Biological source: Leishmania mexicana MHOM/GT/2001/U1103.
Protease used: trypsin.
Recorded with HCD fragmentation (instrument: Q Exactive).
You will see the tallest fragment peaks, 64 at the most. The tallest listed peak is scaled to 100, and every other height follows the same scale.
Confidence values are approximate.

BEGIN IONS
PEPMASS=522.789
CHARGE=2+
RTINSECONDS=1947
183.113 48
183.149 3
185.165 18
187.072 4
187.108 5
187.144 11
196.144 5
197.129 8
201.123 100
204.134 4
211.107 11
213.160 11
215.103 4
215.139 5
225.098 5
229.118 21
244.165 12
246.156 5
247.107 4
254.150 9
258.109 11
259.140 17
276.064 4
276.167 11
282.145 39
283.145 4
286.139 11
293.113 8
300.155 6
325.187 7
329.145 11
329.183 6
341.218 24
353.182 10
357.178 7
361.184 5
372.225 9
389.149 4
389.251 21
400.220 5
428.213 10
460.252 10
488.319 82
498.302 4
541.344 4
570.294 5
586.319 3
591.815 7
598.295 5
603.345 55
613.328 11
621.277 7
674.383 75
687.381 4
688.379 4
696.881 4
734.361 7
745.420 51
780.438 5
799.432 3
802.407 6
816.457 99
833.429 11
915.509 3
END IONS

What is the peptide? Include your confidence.
EVAAADVITR
Estimated confidence: 0.99

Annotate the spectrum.
- 185.17: int VI-CO
- 187.07: int AD
- 187.11: int DV-CO
- 187.14: int IT-CO
- 197.13: int IT-H2O
- 201.12: a2
- 211.11: b2-H2O
- 213.16: int VI
- 215.10: int DV
- 215.14: int IT
- 229.12: b2
- 258.11: int AAD
- 259.14: y2-NH3
- 276.17: y2
- 282.15: b3-H2O
- 286.14: int ADV
- 300.16: b3
- 329.15: int AAAD
- 329.18: y6-NH3^2
- 353.18: b4-H2O
- 357.18: int AADV
- 372.23: y3-NH3
- 389.25: y3
- 400.22: y8-NH3^2
- 488.32: y4
- 586.32: y5-NH3
- 603.35: y5
- 674.38: y6
- 745.42: y7
- 799.43: y8-NH3
- 816.46: y8

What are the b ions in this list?
b2 and b3.

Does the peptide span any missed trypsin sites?
No missed sites.